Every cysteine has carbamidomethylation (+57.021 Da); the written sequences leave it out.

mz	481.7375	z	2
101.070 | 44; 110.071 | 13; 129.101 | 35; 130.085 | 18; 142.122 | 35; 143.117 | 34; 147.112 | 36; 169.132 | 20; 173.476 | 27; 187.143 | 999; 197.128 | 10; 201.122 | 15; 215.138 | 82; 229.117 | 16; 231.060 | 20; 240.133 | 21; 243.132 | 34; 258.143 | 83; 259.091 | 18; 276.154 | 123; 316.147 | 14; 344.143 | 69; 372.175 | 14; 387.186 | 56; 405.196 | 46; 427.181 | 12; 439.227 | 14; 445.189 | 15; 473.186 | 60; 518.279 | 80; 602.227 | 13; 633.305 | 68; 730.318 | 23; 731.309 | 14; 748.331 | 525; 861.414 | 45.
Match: TIDDELEK, probable, 85% or TIDDLEEK, unlikely, 15%
PTMs: none
Mass error: +0.0 ppm
Intensity explained: 87%
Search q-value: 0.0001
Protein match: Large neutral amino acids transporter small subunit 3-like protein (ROHU_025340, A0A498MFM5)
Residues whose order the peaks leave open: E5-L6
Assigned peaks, assuming the first:
147.112	y1 +K
276.154	y2 +E
518.279	y4 +EL
633.305	y5 +D
748.331	y6 +D
861.414	y7 +I
215.138	b2 +TI
445.189	b4 +DD
129.101	y1-H2O
130.085	y1-NH3
258.143	y2-H2O
730.318	y6-H2O
731.309	y6-NH3
197.128	b2-H2O
427.181	b4-H2O
187.143	a2
201.122	ID-CO internal
229.117	ID internal
231.060	DD internal
243.132	EL internal
344.143	IDD internal
372.175	ELE internal
473.186	IDDE internal

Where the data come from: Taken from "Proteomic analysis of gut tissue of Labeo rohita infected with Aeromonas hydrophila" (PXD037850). The specimen is from Labeo rohita. Sample conditions: material: intestine tissue; treatment: vehicle (PBS injection); time: 48 hours post infection. Proteins were subjected to digestion with trypsin. The measurements used Orbitrap Fusion as the mass spectrometer and HCD for fragmentation.